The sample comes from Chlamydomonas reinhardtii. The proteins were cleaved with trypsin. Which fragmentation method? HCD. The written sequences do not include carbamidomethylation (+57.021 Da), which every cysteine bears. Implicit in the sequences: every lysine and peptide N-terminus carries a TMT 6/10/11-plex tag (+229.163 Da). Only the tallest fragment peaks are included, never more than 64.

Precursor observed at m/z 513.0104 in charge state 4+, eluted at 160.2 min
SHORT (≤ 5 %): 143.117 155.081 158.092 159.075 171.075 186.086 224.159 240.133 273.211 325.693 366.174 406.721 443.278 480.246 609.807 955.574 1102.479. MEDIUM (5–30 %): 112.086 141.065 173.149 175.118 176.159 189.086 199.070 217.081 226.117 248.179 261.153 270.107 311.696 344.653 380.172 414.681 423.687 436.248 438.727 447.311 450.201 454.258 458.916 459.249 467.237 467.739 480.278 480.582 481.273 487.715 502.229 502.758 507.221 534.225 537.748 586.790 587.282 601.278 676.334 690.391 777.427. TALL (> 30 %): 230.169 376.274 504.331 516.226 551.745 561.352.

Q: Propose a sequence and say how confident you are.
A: S(ph)HPGASAGGAVASEGGAK
P(correct): 0.95
Runners-up: none found

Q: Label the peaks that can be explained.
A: 376.274 y1 +K, 447.311 y2 +A, 224.159 y2++, 504.331 y3 +G, 561.352 y4 +G, 690.391 y5 +E, 777.427 y6 +S, 534.225 b2 +S(ph)H, 344.653 b4++ +PG, 380.172 b5++ +A, 423.687 b6++ +S, 487.715 b8++ +AG, 516.226 b9++ +G, 1102.479 b10 +A, 551.745 b10++, 601.278 b11++ +V, 436.248 b2-H3PO4, 414.681 b6-H2O++, 450.201 b7-H2O++, 438.727 b8-H3PO4++, 467.237 b9-H3PO4++, 507.221 b9-H2O++, 502.758 b10-H3PO4++, 141.065 AS-H2O internal, 155.081 PG internal, 159.075 AS internal, 186.086 AGG internal, 189.086 SE-CO internal, 199.070 SE-H2O internal, 217.081 SE internal, 226.117 PGA internal, 230.169 intact tag, 467.739 b9-H3PO4++ isotope

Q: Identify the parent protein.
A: AAA+ ATPase domain-containing protein (CHLRE_06g265950v5, A0A2K3DN16), residues 171 to 188.